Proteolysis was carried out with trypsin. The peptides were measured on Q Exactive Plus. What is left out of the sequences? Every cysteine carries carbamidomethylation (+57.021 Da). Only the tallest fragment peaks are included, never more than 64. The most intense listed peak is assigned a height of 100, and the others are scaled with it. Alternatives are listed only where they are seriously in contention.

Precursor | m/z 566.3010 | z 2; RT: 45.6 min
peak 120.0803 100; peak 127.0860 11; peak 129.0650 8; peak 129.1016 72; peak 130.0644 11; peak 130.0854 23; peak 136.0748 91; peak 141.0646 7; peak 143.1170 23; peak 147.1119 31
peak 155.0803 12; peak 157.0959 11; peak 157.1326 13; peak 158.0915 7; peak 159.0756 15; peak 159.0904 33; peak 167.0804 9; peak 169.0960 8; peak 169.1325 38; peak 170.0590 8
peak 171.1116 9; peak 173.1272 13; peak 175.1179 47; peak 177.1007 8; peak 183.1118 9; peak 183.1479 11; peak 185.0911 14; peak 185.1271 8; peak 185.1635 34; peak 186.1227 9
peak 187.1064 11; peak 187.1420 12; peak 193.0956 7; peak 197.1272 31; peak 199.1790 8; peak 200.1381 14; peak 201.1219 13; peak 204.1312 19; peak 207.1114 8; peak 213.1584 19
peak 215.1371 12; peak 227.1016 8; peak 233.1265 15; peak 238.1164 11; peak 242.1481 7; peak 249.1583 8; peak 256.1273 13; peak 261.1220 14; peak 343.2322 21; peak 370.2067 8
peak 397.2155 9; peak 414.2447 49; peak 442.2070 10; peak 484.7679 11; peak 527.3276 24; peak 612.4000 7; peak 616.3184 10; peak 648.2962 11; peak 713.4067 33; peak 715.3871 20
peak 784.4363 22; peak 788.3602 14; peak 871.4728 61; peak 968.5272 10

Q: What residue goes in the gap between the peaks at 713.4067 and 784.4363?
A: Subtraction gives 71.0296, which matches the residue mass of alanine (A) (71.0371).

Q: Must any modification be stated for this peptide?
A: No reportable modification.

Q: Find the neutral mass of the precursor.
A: 1130.587 Da, the result of (m/z minus 1.00728) times 2.

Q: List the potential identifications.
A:
1) YPSAWIPAAR, 99%

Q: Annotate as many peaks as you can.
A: y1 (175.1179), y4 (414.2447), y5 (527.3276), y6 (713.4067), y7 (784.4363), y8 (871.4728), y9 (968.5272), y9 2+ (484.7679), b2 (261.1220), y1-NH3 (158.0915), y4-NH3 (397.2155), a2 (233.1265), int. PSA-H2O (238.1164), int. PSA (256.1273), int. PSAW (442.2070), imm(Y) (136.0748), imm(W) (159.0904)